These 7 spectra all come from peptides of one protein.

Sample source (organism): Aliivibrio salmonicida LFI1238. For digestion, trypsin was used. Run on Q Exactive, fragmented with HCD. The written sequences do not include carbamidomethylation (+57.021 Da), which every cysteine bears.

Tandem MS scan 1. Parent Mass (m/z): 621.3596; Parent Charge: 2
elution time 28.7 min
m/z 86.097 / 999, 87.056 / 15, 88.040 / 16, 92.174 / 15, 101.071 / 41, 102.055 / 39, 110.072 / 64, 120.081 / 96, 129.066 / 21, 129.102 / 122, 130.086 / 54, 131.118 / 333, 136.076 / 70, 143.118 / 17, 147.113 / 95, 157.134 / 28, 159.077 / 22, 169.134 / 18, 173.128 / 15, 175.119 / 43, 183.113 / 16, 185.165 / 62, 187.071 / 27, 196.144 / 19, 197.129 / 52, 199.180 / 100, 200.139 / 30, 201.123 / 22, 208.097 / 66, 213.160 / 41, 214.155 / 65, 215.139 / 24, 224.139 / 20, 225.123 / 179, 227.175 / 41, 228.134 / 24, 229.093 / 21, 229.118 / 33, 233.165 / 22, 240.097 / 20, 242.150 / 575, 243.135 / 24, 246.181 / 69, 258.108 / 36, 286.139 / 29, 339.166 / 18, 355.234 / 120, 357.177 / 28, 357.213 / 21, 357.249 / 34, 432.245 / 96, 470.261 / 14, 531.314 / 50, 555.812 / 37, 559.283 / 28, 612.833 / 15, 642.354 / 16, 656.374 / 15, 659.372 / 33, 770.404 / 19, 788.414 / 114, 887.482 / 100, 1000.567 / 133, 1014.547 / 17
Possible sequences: {"LQLVEQVGEVK": 0.99}
What each peak is:
m/z 86.097 / 999 = immonium L/I, 87.056 / 15 = unknown, 88.040 / 16 = unknown, 92.174 / 15 = unknown, 101.071 / 41 = immonium Q, 102.055 / 39 = immonium E, 110.072 / 64 = unknown, 120.081 / 96 = unknown, 129.066 / 21 = unknown, 129.102 / 122 = y1-H2O, 130.086 / 54 = y1-NH3, 131.118 / 333 = unknown, 136.076 / 70 = unknown, 143.118 / 17 = unknown, 147.113 / 95 = y1, 157.134 / 28 = unknown, 159.077 / 22 = int(GE-CO), 169.134 / 18 = unknown, 173.128 / 15 = unknown, 175.119 / 43 = unknown, 183.113 / 16 = unknown, 185.165 / 62 = int(LV-CO), 187.071 / 27 = int(GE), 196.144 / 19 = unknown, 197.129 / 52 = unknown, 199.180 / 100 = unknown, 200.139 / 30 = int(QV-CO), 201.123 / 22 = int(VE-CO), 208.097 / 66 = unknown, 213.160 / 41 = int(LV), 214.155 / 65 = a2, 215.139 / 24 = unknown, 224.139 / 20 = b2-H2O, 225.123 / 179 = b2-NH3, 227.175 / 41 = unknown, 228.134 / 24 = int(QV), 229.093 / 21 = unknown, 229.118 / 33 = int(VE), 233.165 / 22 = unknown, 240.097 / 20 = int(EQ-H2O), 242.150 / 575 = b2, 243.135 / 24 = unknown, 246.181 / 69 = y2, 258.108 / 36 = int(EQ), 286.139 / 29 = int(VGE), 339.166 / 18 = int(VEQ-H2O), 355.234 / 120 = b3, 357.177 / 28 = int(VEQ), 357.213 / 21 = y3-H2O, 357.249 / 34 = unknown, 432.245 / 96 = y4, 470.261 / 14 = int(QLVE), 531.314 / 50 = y5, 555.812 / 37 = y10-H2O^2+, 559.283 / 28 = unknown, 612.833 / 15 = unknown, 642.354 / 16 = unknown, 656.374 / 15 = unknown, 659.372 / 33 = y6, 770.404 / 19 = y7-H2O, 788.414 / 114 = y7, 887.482 / 100 = y8, 1000.567 / 133 = y9, 1014.547 / 17 = unknown

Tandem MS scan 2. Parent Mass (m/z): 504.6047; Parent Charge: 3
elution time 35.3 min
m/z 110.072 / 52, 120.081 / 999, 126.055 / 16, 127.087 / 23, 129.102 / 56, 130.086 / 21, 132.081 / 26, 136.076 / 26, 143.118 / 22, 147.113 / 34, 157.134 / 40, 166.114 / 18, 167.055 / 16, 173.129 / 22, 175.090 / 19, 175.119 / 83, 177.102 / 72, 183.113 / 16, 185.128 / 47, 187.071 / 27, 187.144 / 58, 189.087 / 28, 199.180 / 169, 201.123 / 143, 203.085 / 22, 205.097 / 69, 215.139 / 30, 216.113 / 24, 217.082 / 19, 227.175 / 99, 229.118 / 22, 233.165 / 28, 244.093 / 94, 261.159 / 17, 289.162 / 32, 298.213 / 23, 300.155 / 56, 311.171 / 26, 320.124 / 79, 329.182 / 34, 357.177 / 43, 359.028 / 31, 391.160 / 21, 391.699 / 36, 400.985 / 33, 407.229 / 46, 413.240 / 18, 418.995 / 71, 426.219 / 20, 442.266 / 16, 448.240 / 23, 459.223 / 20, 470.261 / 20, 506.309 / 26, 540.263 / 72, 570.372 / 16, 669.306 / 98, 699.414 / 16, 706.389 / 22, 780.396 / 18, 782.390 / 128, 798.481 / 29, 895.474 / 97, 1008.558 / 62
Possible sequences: {"FGDAILLLENHNR": 0.99}
What each peak is:
m/z 110.072 / 52 = immonium H, 120.081 / 999 = immonium F, 126.055 / 16 = unknown, 127.087 / 23 = unknown, 129.102 / 56 = unknown, 130.086 / 21 = unknown, 132.081 / 26 = unknown, 136.076 / 26 = unknown, 143.118 / 22 = unknown, 147.113 / 34 = unknown, 157.134 / 40 = int(AI-CO), 166.114 / 18 = unknown, 167.055 / 16 = unknown, 173.129 / 22 = unknown, 175.090 / 19 = unknown, 175.119 / 83 = y1, 177.102 / 72 = a2, 183.113 / 16 = unknown, 185.128 / 47 = int(AI), 187.071 / 27 = int(DA), 187.144 / 58 = unknown, 189.087 / 28 = unknown, 199.180 / 169 = unknown, 201.123 / 143 = unknown, 203.085 / 22 = unknown, 205.097 / 69 = b2, 215.139 / 30 = unknown, 216.113 / 24 = unknown, 217.082 / 19 = unknown, 227.175 / 99 = unknown, 229.118 / 22 = unknown, 233.165 / 28 = unknown, 244.093 / 94 = int(EN), 261.159 / 17 = unknown, 289.162 / 32 = y2, 298.213 / 23 = unknown, 300.155 / 56 = int(DAI), 311.171 / 26 = unknown, 320.124 / 79 = b3, 329.182 / 34 = unknown, 357.177 / 43 = int(LEN), 359.028 / 31 = unknown, 391.160 / 21 = b4, 391.699 / 36 = y6^2+, 400.985 / 33 = unknown, 407.229 / 46 = unknown, 413.240 / 18 = int(DAIL), 418.995 / 71 = unknown, 426.219 / 20 = y3, 442.266 / 16 = unknown, 448.240 / 23 = y7^2+, 459.223 / 20 = unknown, 470.261 / 20 = int(LLEN), 506.309 / 26 = unknown, 540.263 / 72 = y4, 570.372 / 16 = unknown, 669.306 / 98 = y5, 699.414 / 16 = unknown, 706.389 / 22 = unknown, 780.396 / 18 = unknown, 782.390 / 128 = y6, 798.481 / 29 = unknown, 895.474 / 97 = y7, 1008.558 / 62 = y8
Probably mixed in: ILAGISGVVEAVKPR/3 at m/z 503.64, with b2 227.18, b3 298.21, y5 570.37, y6 699.41, y7 798.48

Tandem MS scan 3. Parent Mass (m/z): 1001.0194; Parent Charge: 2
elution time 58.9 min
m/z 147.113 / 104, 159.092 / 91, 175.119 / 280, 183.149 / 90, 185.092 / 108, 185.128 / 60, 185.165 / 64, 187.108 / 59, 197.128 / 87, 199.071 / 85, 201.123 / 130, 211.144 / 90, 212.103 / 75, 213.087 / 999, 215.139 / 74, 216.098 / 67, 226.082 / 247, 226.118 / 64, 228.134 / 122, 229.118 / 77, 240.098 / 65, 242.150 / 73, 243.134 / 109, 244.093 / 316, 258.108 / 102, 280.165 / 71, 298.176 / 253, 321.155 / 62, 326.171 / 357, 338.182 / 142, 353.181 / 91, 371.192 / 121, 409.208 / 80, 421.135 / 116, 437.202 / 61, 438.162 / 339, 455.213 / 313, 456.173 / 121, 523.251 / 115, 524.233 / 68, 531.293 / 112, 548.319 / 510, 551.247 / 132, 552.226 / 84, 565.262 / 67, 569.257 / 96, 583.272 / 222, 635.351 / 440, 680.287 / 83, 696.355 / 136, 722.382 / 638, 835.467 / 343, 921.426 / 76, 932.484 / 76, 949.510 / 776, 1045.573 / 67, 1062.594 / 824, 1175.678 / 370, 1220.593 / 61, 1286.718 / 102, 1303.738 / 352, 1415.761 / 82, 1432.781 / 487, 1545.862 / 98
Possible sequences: {"ENPDIEQLLNLSSPIYR": 0.99}
What each peak is:
m/z 147.113 / 104 = unknown, 159.092 / 91 = unknown, 175.119 / 280 = y1, 183.149 / 90 = int(PI-CO), 185.092 / 108 = int(SP), 185.128 / 60 = unknown, 185.165 / 64 = unknown, 187.108 / 59 = unknown, 197.128 / 87 = unknown, 199.071 / 85 = unknown, 201.123 / 130 = int(LS), 211.144 / 90 = int(PI), 212.103 / 75 = int(NP), 213.087 / 999 = int(PD), 215.139 / 74 = int(IE-CO), 216.098 / 67 = a2, 226.082 / 247 = b2-H2O, 226.118 / 64 = unknown, 228.134 / 122 = int(LN), 229.118 / 77 = int(DI), 240.098 / 65 = int(EQ-H2O), 242.150 / 73 = int(QL), 243.134 / 109 = int(IE), 244.093 / 316 = b2, 258.108 / 102 = int(EQ), 280.165 / 71 = int(SPI-H2O), 298.176 / 253 = int(SPI), 321.155 / 62 = y2-NH3, 326.171 / 357 = int(PDI), 338.182 / 142 = y2, 353.181 / 91 = int(IEQ-H2O), 371.192 / 121 = int(IEQ), 409.208 / 80 = unknown, 421.135 / 116 = unknown, 437.202 / 61 = unknown, 438.162 / 339 = b4-H2O, 455.213 / 313 = int(PDIE), 456.173 / 121 = b4, 523.251 / 115 = unknown, 524.233 / 68 = unknown, 531.293 / 112 = y4-NH3, 548.319 / 510 = y4, 551.247 / 132 = b5-H2O, 552.226 / 84 = b5-NH3, 565.262 / 67 = unknown, 569.257 / 96 = b5, 583.272 / 222 = int(PDIEQ), 635.351 / 440 = y5, 680.287 / 83 = b6-H2O, 696.355 / 136 = int(PDIEQL), 722.382 / 638 = y6, 835.467 / 343 = y7, 921.426 / 76 = b8-H2O, 932.484 / 76 = y8-NH3, 949.510 / 776 = y8, 1045.573 / 67 = y9-NH3, 1062.594 / 824 = y9, 1175.678 / 370 = y10, 1220.593 / 61 = unknown, 1286.718 / 102 = y11-NH3, 1303.738 / 352 = y11, 1415.761 / 82 = y12-NH3, 1432.781 / 487 = y12, 1545.862 / 98 = y13

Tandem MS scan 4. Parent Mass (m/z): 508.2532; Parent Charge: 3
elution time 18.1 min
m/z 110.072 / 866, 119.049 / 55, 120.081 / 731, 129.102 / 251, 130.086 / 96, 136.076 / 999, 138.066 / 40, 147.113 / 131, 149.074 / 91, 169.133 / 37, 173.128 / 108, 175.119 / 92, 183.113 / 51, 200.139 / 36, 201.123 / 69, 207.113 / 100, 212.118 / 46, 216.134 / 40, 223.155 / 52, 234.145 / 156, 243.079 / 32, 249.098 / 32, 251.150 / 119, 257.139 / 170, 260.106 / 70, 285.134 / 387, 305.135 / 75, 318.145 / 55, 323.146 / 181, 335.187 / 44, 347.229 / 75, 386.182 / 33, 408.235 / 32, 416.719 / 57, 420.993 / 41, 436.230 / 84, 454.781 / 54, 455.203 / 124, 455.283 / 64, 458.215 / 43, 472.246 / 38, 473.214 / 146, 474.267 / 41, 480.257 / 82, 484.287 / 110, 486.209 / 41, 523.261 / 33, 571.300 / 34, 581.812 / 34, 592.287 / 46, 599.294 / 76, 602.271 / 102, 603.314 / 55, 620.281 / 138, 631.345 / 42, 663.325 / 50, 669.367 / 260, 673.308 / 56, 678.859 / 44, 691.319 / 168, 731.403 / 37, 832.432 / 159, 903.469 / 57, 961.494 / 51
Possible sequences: {"HFTSFAYGQHLSK": 0.99}
What each peak is:
m/z 110.072 / 866 = immonium H, 119.049 / 55 = unknown, 120.081 / 731 = immonium F, 129.102 / 251 = y1-H2O, 130.086 / 96 = y1-NH3, 136.076 / 999 = immonium Y, 138.066 / 40 = unknown, 147.113 / 131 = y1, 149.074 / 91 = unknown, 169.133 / 37 = unknown, 173.128 / 108 = int(LS-CO), 175.119 / 92 = unknown, 183.113 / 51 = int(LS-H2O), 200.139 / 36 = unknown, 201.123 / 69 = int(LS), 207.113 / 100 = unknown, 212.118 / 46 = unknown, 216.134 / 40 = y2-H2O, 223.155 / 52 = int(HL-CO), 234.145 / 156 = y2, 243.079 / 32 = unknown, 249.098 / 32 = unknown, 251.150 / 119 = int(HL), 257.139 / 170 = a2, 260.106 / 70 = unknown, 285.134 / 387 = b2, 305.135 / 75 = unknown, 318.145 / 55 = unknown, 323.146 / 181 = int(GQH), 335.187 / 44 = y6^2+, 347.229 / 75 = y3, 386.182 / 33 = b3, 408.235 / 32 = unknown, 416.719 / 57 = y7^2+, 420.993 / 41 = unknown, 436.230 / 84 = int(GQHL), 454.781 / 54 = unknown, 455.203 / 124 = b4-H2O, 455.283 / 64 = unknown, 458.215 / 43 = unknown, 472.246 / 38 = unknown, 473.214 / 146 = b4, 474.267 / 41 = unknown, 480.257 / 82 = unknown, 484.287 / 110 = y4, 486.209 / 41 = int(YGQH), 523.261 / 33 = unknown, 571.300 / 34 = unknown, 581.812 / 34 = unknown, 592.287 / 46 = a5, 599.294 / 76 = unknown, 602.271 / 102 = b5-H2O, 603.314 / 55 = unknown, 620.281 / 138 = b5, 631.345 / 42 = unknown, 663.325 / 50 = a6, 669.367 / 260 = y6, 673.308 / 56 = b6-H2O, 678.859 / 44 = unknown, 691.319 / 168 = b6, 731.403 / 37 = unknown, 832.432 / 159 = y7, 903.469 / 57 = y8, 961.494 / 51 = unknown

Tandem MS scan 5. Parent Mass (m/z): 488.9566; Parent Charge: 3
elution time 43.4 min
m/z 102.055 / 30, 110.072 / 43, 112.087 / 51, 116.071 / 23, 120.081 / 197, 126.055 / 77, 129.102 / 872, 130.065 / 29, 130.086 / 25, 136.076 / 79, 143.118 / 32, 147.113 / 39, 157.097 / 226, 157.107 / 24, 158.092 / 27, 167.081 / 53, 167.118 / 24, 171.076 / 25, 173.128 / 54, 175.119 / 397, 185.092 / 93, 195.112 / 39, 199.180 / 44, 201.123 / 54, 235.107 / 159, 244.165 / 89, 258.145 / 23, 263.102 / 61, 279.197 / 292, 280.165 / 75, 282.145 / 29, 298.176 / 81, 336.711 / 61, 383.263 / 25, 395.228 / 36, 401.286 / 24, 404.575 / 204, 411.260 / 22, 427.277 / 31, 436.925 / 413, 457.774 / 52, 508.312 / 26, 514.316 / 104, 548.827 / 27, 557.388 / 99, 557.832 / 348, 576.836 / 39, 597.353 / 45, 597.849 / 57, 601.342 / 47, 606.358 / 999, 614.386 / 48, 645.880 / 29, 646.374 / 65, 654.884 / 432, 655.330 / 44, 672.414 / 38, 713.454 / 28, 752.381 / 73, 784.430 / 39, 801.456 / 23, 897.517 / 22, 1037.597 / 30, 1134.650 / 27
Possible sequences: {"GVPPSLIEDILRR": 0.99}
What each peak is:
m/z 102.055 / 30 = immonium E, 110.072 / 43 = unknown, 112.087 / 51 = immonium R-NH3, 116.071 / 23 = unknown, 120.081 / 197 = unknown, 126.055 / 77 = unknown, 129.102 / 872 = a2, 130.065 / 29 = unknown, 130.086 / 25 = unknown, 136.076 / 79 = unknown, 143.118 / 32 = unknown, 147.113 / 39 = unknown, 157.097 / 226 = b2, 157.107 / 24 = y1-H2O, 158.092 / 27 = y1-NH3, 167.081 / 53 = int(PS-H2O), 167.118 / 24 = int(PP-CO), 171.076 / 25 = unknown, 173.128 / 54 = int(SL-CO), 175.119 / 397 = y1, 185.092 / 93 = int(PS), 195.112 / 39 = int(PP), 199.180 / 44 = unknown, 201.123 / 54 = int(SL), 235.107 / 159 = unknown, 244.165 / 89 = unknown, 258.145 / 23 = unknown, 263.102 / 61 = unknown, 279.197 / 292 = y4^2+, 280.165 / 75 = int(PSL-H2O), 282.145 / 29 = int(PPS), 298.176 / 81 = int(PSL), 336.711 / 61 = y5^2+, 383.263 / 25 = unknown, 395.228 / 36 = int(PPSL), 401.286 / 24 = unknown, 404.575 / 204 = y10^3+, 411.260 / 22 = int(PSLI), 427.277 / 31 = y3-NH3, 436.925 / 413 = y11^3+, 457.774 / 52 = y7^2+, 508.312 / 26 = int(PPSLI), 514.316 / 104 = y8^2+, 548.827 / 27 = y9-H2O^2+, 557.388 / 99 = y4, 557.832 / 348 = y9^2+, 576.836 / 39 = unknown, 597.353 / 45 = y10-H2O^2+, 597.849 / 57 = y10-NH3^2+, 601.342 / 47 = unknown, 606.358 / 999 = y10^2+, 614.386 / 48 = unknown, 645.880 / 29 = b12^2+, 646.374 / 65 = y11-NH3^2+, 654.884 / 432 = y11^2+, 655.330 / 44 = int(PSLIED), 672.414 / 38 = y5, 713.454 / 28 = unknown, 752.381 / 73 = unknown, 784.430 / 39 = y6-NH3, 801.456 / 23 = y6, 897.517 / 22 = y7-NH3, 1037.597 / 30 = unknown, 1134.650 / 27 = unknown

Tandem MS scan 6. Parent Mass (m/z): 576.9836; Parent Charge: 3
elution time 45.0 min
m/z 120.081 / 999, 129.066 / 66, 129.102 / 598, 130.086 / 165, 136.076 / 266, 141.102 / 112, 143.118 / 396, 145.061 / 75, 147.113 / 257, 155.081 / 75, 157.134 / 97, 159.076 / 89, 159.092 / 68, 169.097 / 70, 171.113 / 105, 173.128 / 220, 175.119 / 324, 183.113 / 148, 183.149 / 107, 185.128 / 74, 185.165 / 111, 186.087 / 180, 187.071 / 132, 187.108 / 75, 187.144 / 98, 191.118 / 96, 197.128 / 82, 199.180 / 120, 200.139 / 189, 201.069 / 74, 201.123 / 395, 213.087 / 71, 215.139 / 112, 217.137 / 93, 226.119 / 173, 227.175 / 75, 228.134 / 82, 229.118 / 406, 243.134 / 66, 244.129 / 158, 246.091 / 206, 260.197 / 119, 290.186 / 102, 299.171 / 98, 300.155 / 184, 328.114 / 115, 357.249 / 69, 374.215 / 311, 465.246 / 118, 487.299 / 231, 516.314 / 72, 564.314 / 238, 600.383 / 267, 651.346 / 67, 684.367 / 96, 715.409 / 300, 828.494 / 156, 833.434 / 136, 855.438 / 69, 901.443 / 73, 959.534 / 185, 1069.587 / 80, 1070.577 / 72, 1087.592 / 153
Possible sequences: {"IDAVDKQMLDLLAQR": 0.99}
What each peak is:
m/z 120.081 / 999 = unknown, 129.066 / 66 = unknown, 129.102 / 598 = unknown, 130.086 / 165 = unknown, 136.076 / 266 = unknown, 141.102 / 112 = unknown, 143.118 / 396 = unknown, 145.061 / 75 = unknown, 147.113 / 257 = unknown, 155.081 / 75 = unknown, 157.134 / 97 = unknown, 159.076 / 89 = unknown, 159.092 / 68 = unknown, 169.097 / 70 = unknown, 171.113 / 105 = unknown, 173.128 / 220 = unknown, 175.119 / 324 = y1, 183.113 / 148 = unknown, 183.149 / 107 = unknown, 185.128 / 74 = unknown, 185.165 / 111 = unknown, 186.087 / 180 = unknown, 187.071 / 132 = unknown, 187.108 / 75 = unknown, 187.144 / 98 = unknown, 191.118 / 96 = unknown, 197.128 / 82 = unknown, 199.180 / 120 = unknown, 200.139 / 189 = unknown, 201.069 / 74 = unknown, 201.123 / 395 = a2, 213.087 / 71 = unknown, 215.139 / 112 = unknown, 217.137 / 93 = unknown, 226.119 / 173 = unknown, 227.175 / 75 = unknown, 228.134 / 82 = unknown, 229.118 / 406 = b2, 243.134 / 66 = unknown, 244.129 / 158 = unknown, 246.091 / 206 = unknown, 260.197 / 119 = unknown, 290.186 / 102 = unknown, 299.171 / 98 = unknown, 300.155 / 184 = b3, 328.114 / 115 = unknown, 357.249 / 69 = unknown, 374.215 / 311 = y3, 465.246 / 118 = unknown, 487.299 / 231 = y4, 516.314 / 72 = unknown, 564.314 / 238 = unknown, 600.383 / 267 = y5, 651.346 / 67 = unknown, 684.367 / 96 = unknown, 715.409 / 300 = y6, 828.494 / 156 = y7, 833.434 / 136 = unknown, 855.438 / 69 = unknown, 901.443 / 73 = b8, 959.534 / 185 = y8, 1069.587 / 80 = y9-H2O, 1070.577 / 72 = unknown, 1087.592 / 153 = y9

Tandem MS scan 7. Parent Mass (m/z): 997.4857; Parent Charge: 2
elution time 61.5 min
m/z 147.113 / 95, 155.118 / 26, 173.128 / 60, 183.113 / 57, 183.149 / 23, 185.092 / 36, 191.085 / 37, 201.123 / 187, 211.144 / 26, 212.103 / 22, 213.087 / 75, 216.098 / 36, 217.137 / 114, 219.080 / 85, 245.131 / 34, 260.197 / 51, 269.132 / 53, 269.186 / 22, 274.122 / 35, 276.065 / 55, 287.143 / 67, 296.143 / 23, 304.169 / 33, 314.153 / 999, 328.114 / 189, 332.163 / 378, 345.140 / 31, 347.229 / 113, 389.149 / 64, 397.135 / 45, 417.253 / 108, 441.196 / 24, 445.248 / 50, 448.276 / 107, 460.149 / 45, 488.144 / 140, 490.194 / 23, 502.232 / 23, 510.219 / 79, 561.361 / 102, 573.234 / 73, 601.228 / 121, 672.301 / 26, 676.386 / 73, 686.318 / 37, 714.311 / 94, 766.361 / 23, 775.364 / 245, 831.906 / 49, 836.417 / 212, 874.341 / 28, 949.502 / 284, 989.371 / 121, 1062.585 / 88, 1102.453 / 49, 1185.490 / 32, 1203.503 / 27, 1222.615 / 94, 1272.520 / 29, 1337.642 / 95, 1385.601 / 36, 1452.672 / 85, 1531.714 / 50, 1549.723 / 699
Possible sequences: {"LSMLPDDCILCDLTSIK": 0.99}
What each peak is:
m/z 147.113 / 95 = y1, 155.118 / 26 = unknown, 173.128 / 60 = a2, 183.113 / 57 = b2-H2O, 183.149 / 23 = int(LP-CO), 185.092 / 36 = int(PD-CO), 191.085 / 37 = int(SM-CO), 201.123 / 187 = b2, 211.144 / 26 = int(LP), 212.103 / 22 = unknown, 213.087 / 75 = int(PD), 216.098 / 36 = unknown, 217.137 / 114 = int(ML-CO), 219.080 / 85 = int(SM), 245.131 / 34 = int(ML), 260.197 / 51 = y2, 269.132 / 53 = unknown, 269.186 / 22 = unknown, 274.122 / 35 = int(CI), 276.065 / 55 = int(DC), 287.143 / 67 = unknown, 296.143 / 23 = unknown, 304.169 / 33 = a3, 314.153 / 999 = b3-H2O, 328.114 / 189 = int(PDD), 332.163 / 378 = b3, 345.140 / 31 = unknown, 347.229 / 113 = y3, 389.149 / 64 = int(DCI), 397.135 / 45 = unknown, 417.253 / 108 = a4, 441.196 / 24 = int(LPDD), 445.248 / 50 = b4, 448.276 / 107 = y4, 460.149 / 45 = unknown, 488.144 / 140 = int(PDDC), 490.194 / 23 = int(CDLT), 502.232 / 23 = int(DCIL), 510.219 / 79 = unknown, 561.361 / 102 = y5, 573.234 / 73 = unknown, 601.228 / 121 = int(PDDCI), 672.301 / 26 = unknown, 676.386 / 73 = y6, 686.318 / 37 = unknown, 714.311 / 94 = int(PDDCIL), 766.361 / 23 = y13-H2O^2+, 775.364 / 245 = y13^2+, 831.906 / 49 = y14^2+, 836.417 / 212 = y7, 874.341 / 28 = unknown, 949.502 / 284 = y8, 989.371 / 121 = unknown, 1062.585 / 88 = y9, 1102.453 / 49 = unknown, 1185.490 / 32 = unknown, 1203.503 / 27 = unknown, 1222.615 / 94 = y10, 1272.520 / 29 = unknown, 1337.642 / 95 = y11, 1385.601 / 36 = unknown, 1452.672 / 85 = y12, 1531.714 / 50 = y13-H2O, 1549.723 / 699 = y13

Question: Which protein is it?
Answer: T-protein (tyrA, B6EGC4).

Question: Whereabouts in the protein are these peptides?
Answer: IDAVDKQMLDLLAQR (12-26), LQLVEQVGEVK (27-37), GVPPSLIEDILRR (65-77), LSMLPDDCILCDLTSIK (162-178), HFTSFAYGQHLSK (257-269), ENPDIEQLLNLSSPIYR (270-286), FGDAILLLENHNR (324-336).

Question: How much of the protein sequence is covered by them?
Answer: The coverage comes to 99 of 377 residues, or 26%.